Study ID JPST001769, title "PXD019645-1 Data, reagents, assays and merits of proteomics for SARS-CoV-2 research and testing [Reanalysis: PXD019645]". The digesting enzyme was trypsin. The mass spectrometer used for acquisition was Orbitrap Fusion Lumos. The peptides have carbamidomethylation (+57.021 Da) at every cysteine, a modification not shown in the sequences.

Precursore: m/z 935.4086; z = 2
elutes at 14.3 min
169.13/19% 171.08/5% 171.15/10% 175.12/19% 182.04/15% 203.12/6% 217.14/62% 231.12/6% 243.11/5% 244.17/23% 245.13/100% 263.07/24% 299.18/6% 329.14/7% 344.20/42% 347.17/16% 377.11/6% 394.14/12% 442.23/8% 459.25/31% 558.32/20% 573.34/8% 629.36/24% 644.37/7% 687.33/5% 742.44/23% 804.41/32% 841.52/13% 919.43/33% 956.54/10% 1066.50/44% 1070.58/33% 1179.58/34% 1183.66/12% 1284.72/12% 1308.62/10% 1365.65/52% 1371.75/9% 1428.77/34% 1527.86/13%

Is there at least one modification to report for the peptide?
Yes; oxidation on M2.

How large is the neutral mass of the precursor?
1868.803 Da = 2 × (m/z − 1.00728).

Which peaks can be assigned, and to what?
175.12 (y1 +R) | 347.17 (y3 +GD) | 573.34 (y5 +LL) | 644.37 (y6 +A) | 804.41 (y7 +C) | 919.43 (y8 +D) | 1066.50 (y9 +F) | 1179.58 (y10 +L) | 1308.62 (y11 +E) | 1365.65 (y12 +G) | 263.07 (b2 +DM(+15.99)) | 377.11 (b3 +N)

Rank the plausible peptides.
DM(+15.99)NQGELFDCALLGDR
Conf.: 99%

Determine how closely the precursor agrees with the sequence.
The error is -0.3 ppm, given a calculated m/z of 935.4089.

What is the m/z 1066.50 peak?
You are looking at y9 at m/z 1066.50, which corresponds to the last 9 residues (FDCALLGDR), charge 1+.